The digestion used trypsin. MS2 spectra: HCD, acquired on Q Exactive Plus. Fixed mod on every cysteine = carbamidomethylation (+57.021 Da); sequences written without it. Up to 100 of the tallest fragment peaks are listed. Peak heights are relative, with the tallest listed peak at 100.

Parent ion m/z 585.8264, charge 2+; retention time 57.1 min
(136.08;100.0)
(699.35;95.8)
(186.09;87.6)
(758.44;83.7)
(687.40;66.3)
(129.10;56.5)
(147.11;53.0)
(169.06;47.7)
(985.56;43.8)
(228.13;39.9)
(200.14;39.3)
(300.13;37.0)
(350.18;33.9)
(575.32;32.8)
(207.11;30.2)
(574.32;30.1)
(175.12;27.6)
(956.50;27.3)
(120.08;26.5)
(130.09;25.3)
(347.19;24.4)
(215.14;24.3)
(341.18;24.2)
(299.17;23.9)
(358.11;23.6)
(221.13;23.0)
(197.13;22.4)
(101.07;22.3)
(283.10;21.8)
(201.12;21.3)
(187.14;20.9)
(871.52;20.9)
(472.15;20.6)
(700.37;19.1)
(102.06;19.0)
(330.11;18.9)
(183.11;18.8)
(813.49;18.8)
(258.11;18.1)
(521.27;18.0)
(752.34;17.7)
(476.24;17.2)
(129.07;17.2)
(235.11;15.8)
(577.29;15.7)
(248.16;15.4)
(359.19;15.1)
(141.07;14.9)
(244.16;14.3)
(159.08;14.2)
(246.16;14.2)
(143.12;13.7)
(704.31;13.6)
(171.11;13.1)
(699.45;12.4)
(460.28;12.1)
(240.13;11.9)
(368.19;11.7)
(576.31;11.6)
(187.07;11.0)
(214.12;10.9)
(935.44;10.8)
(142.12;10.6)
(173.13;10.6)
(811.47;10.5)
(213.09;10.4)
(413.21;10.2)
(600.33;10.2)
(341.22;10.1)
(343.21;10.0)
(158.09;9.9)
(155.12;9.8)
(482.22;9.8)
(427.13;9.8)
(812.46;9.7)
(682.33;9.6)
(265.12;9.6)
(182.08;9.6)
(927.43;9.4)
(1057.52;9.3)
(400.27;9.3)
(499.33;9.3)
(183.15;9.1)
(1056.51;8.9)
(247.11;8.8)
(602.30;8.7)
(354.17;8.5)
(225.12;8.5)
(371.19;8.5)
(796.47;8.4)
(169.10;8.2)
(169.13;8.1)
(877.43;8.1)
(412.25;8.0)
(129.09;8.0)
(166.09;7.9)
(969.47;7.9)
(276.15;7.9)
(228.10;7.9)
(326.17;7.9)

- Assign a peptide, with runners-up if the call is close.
  GQNLALNIAEK
Conf.: secure, 99%

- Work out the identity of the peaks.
  b2 186.09; y7 758.44; y6 687.40; y1-H2O 129.10; y1 147.11; b2-NH3 169.06; y9 985.56; b3 300.13; y5 574.32; y1-NH3 130.09; y3 347.19; internal-NLA 299.17; immonium Q 101.07; b3-NH3 283.10; y8 871.52; immonium E 102.06; y4 460.28; b4 413.21; internal-LNI 341.22; a2 158.09; internal-NLAL 412.25; y2 276.15

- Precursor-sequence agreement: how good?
  Since the calculated m/z is 585.8275, the error works out to -1.9 ppm.